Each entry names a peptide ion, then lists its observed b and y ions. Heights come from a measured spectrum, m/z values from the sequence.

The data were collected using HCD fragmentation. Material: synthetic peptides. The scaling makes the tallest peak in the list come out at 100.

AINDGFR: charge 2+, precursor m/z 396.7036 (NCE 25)
mz=175.12 int=3 y1
mz=185.13 int=16 b2
mz=299.17 int=1 b3
mz=304.64 int=1 y5++
mz=322.19 int=2 y2
mz=361.19 int=2 y6++
mz=379.21 int=21 y3
mz=414.20 int=1 b4
mz=494.24 int=10 y4
mz=608.28 int=100 y5
mz=721.36 int=2 y6

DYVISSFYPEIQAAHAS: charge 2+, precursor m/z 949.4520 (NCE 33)
mz=106.05 int=1 y1
mz=279.10 int=100 b2
mz=314.15 int=21 y3
mz=378.17 int=88 b3
mz=385.18 int=9 y4
mz=456.22 int=14 y5
mz=462.23 int=3 y9++
mz=491.25 int=16 b4
mz=578.28 int=4 b5
mz=584.28 int=11 y6
mz=697.36 int=9 y7
mz=704.33 int=8 y13++
mz=826.41 int=4 y8
mz=923.46 int=67 y9
mz=1086.52 int=25 y10
mz=1233.59 int=7 y11
mz=1320.62 int=8 y12
mz=1407.65 int=11 y13

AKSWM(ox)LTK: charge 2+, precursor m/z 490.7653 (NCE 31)
mz=147.11 int=13 y1
mz=200.14 int=30 b2
mz=248.16 int=12 y2
mz=287.17 int=5 b3
mz=310.65 int=1 b5++
mz=361.24 int=10 y3
mz=391.20 int=1 y6++
mz=455.25 int=21 y7++
mz=473.25 int=3 b4
mz=508.28 int=9 y4
mz=620.29 int=2 b5
mz=694.36 int=15 y5
mz=733.37 int=3 b6
mz=781.39 int=100 y6
mz=834.42 int=2 b7
mz=909.49 int=2 y7

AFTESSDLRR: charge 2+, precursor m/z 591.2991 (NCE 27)
mz=175.12 int=73 y1
mz=219.11 int=50 b2
mz=320.16 int=23 b3
mz=323.69 int=3 y5++
mz=331.22 int=4 y2
mz=367.20 int=79 y6++
mz=431.72 int=12 y7++
mz=444.30 int=100 y3
mz=449.20 int=10 b4
mz=482.25 int=77 y8++
mz=536.24 int=6 b5
mz=555.78 int=34 y9++
mz=733.40 int=18 y6
mz=738.29 int=27 b7
mz=862.44 int=9 y7
mz=963.49 int=18 y8
mz=1007.48 int=44 b9

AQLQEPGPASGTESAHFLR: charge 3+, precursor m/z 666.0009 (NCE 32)
mz=175.12 int=6 y1
mz=200.10 int=55 b2
mz=286.67 int=1 y4++
mz=288.20 int=4 y2
mz=313.19 int=12 b3
mz=365.70 int=1 y6++
mz=435.27 int=7 y3
mz=441.25 int=4 b4
mz=480.75 int=1 y8++
mz=509.26 int=2 y9++
mz=552.78 int=6 y10++
mz=570.29 int=5 b5
mz=572.33 int=7 y4
mz=588.29 int=2 y11++
mz=636.82 int=26 y12++
mz=643.37 int=4 y5
mz=665.33 int=17 y13++
mz=713.86 int=100 y14++
mz=724.36 int=1 b7
mz=730.40 int=10 y6
mz=778.38 int=3 y15++
mz=842.41 int=1 y16++
mz=859.44 int=6 y7
mz=898.95 int=2 y17++
mz=960.49 int=5 y8
mz=1017.51 int=17 y9
mz=1104.54 int=19 y10
mz=1175.58 int=4 y11
mz=1272.63 int=3 y12
mz=1329.65 int=5 y13
mz=1426.71 int=6 y14

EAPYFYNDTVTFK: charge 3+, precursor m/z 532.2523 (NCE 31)
mz=147.11 int=56 y1
mz=201.09 int=34 b2
mz=294.18 int=37 y2
mz=298.14 int=10 b3
mz=395.23 int=100 y3
mz=461.20 int=7 b4
mz=494.30 int=8 y4
mz=595.34 int=4 y5
mz=608.27 int=21 b5
mz=710.37 int=9 y6
mz=771.33 int=7 b6
mz=824.41 int=16 y7
mz=987.48 int=6 y8

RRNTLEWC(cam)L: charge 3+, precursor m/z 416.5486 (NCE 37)
mz=132.10 int=41 y1
mz=214.13 int=3 b3++
mz=264.65 int=33 b4++
mz=292.13 int=5 y2
mz=313.21 int=3 b2
mz=321.20 int=21 b5++
mz=385.72 int=100 b6++
mz=478.76 int=8 b7++
mz=641.38 int=7 b5
mz=770.43 int=11 b6

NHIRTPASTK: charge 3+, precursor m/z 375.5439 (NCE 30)
mz=147.11 int=87 y1
mz=248.16 int=14 y2
mz=252.11 int=51 b2
mz=335.19 int=14 y3
mz=395.72 int=17 b7++
mz=406.23 int=13 y4
mz=437.26 int=100 y8++
mz=503.28 int=12 y5
mz=505.79 int=35 y9++

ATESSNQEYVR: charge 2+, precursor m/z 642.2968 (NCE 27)
mz=173.09 int=46 b2
mz=175.12 int=32 y1
mz=274.19 int=24 y2
mz=437.25 int=16 y3
mz=556.25 int=25 y9++
mz=566.29 int=19 y4
mz=606.78 int=23 y10++
mz=694.35 int=19 y5
mz=808.39 int=35 y6
mz=895.43 int=45 y7
mz=982.46 int=100 y8
mz=1111.50 int=56 y9

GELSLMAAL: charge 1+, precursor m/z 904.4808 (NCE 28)
mz=187.07 int=28 b2
mz=203.14 int=22 y2
mz=274.18 int=19 y3
mz=300.16 int=74 b3
mz=387.19 int=71 b4
mz=405.22 int=30 y4
mz=518.30 int=16 y5
mz=631.31 int=51 b6
mz=702.35 int=100 b7
mz=773.39 int=63 b8

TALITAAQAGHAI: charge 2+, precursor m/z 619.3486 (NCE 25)
mz=132.10 int=1 y1
mz=173.09 int=36 b2
mz=203.14 int=1 y2
mz=286.18 int=91 b3
mz=334.18 int=1 y7++
mz=340.20 int=7 y3
mz=369.70 int=1 y8++
mz=397.22 int=10 y4
mz=399.26 int=24 b4
mz=420.22 int=4 y9++
mz=468.26 int=14 y5
mz=476.76 int=5 y10++
mz=500.31 int=8 b5
mz=518.28 int=1 b11++
mz=533.31 int=8 y11++
mz=553.80 int=1 b12++
mz=568.82 int=1 y12++
mz=571.34 int=5 b6
mz=596.32 int=11 y6
mz=642.38 int=3 b7
mz=667.35 int=32 y7
mz=738.39 int=32 y8
mz=770.44 int=1 b8
mz=839.44 int=100 y9
mz=841.48 int=1 b9
mz=898.50 int=1 b10
mz=952.52 int=33 y10
mz=1035.56 int=1 b11
mz=1065.61 int=11 y11
mz=1106.60 int=1 b12
mz=1136.64 int=1 y12

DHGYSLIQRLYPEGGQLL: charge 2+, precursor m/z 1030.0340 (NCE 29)
mz=132.10 int=3 y1
mz=245.19 int=8 y2
mz=253.09 int=81 b2
mz=310.11 int=34 b3
mz=373.24 int=3 y3
mz=473.18 int=22 b4
mz=487.29 int=4 y5
mz=535.77 int=3 b9++
mz=560.21 int=10 b5
mz=592.31 int=7 b10++
mz=673.29 int=16 b6
mz=673.85 int=13 b11++
mz=713.38 int=100 y7
mz=722.37 int=5 b12++
mz=786.38 int=17 b7
mz=786.89 int=10 b13++
mz=815.40 int=5 b14++
mz=843.92 int=9 b15++
mz=876.45 int=20 y8
mz=907.94 int=54 b16++
mz=914.44 int=6 b8
mz=964.49 int=30 b17++
mz=972.52 int=8 y17++
mz=1070.54 int=10 b9
mz=1145.63 int=9 y10
mz=1183.62 int=12 b10
mz=1273.69 int=14 y11
mz=1346.69 int=58 b11
mz=1386.77 int=9 y12
mz=1499.86 int=2 y13
mz=1586.89 int=2 y14

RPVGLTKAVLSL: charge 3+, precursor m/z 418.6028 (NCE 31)
mz=132.10 int=100 y1
mz=219.13 int=49 y2
mz=353.23 int=8 b3
mz=410.25 int=29 b4
mz=412.26 int=33 b8++
mz=461.80 int=24 b9++
mz=523.34 int=25 b5
mz=624.38 int=49 b6
mz=752.48 int=22 b7
mz=823.51 int=13 b8

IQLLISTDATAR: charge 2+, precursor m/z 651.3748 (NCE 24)
mz=175.12 int=3 y1
mz=242.15 int=93 b2
mz=347.20 int=2 y3
mz=355.23 int=73 b3
mz=418.24 int=5 y4
mz=468.32 int=41 b4
mz=530.80 int=4 y10++
mz=533.27 int=5 y5
mz=581.40 int=22 b5
mz=594.83 int=9 y11++
mz=634.32 int=18 y6
mz=668.43 int=2 b6
mz=721.35 int=93 y7
mz=834.43 int=85 y8
mz=947.52 int=60 y9
mz=1060.60 int=100 y10